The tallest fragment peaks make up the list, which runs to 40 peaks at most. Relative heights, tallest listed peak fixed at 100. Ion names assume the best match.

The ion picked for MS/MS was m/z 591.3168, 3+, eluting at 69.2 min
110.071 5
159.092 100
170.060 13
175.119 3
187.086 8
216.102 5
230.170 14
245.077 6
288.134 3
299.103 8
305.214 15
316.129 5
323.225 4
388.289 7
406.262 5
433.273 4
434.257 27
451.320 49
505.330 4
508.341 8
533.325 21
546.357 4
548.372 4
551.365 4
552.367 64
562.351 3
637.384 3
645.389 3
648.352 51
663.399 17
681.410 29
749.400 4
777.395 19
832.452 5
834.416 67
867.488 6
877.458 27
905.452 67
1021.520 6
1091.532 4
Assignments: 159.092 (Imm-W), 245.077 (internal DE), 288.134 (internal WE-CO), 305.214 (tag ion), 316.129 (internal WE), 406.262 (a(1)), 434.257 (b(1)), 451.320 (y(1)), 505.330 (a(2)), 533.325 (b(2)), 552.367 (y(2)), 648.352 (b(3)), 663.399 (y(3)-H2O), 681.410 (y(3)), 749.400 (a(4)), 777.395 (b(4)), 834.416 (b(5)), 867.488 (y(4)), 877.458 (a(6)), 905.452 (b(6)), 1091.532 (b(7))
First choice: [TMTpro]-EVDEGAWETK[TMTpro] (confidence 99%)
Modified residues: a TMTpro tag on the N-terminus and a TMTpro tag on K10; Elemental formula: C66[13C]14H124N14[15N]4O26; Calculated monoisotopic mass: 1770.9285 Da; Source protein: Protein LYRIC (Mtdh, Q80WJ7); Organism: Mus musculus; Residues whose order the peaks leave open: none

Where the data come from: In terms of species, the sample is from Mus musculus. Sample details: material: chondrocytes; extract: total protein (unenriched); fraction: 03. The proteins underwent trypsin digestion. Acquired on Orbitrap Fusion Lumos.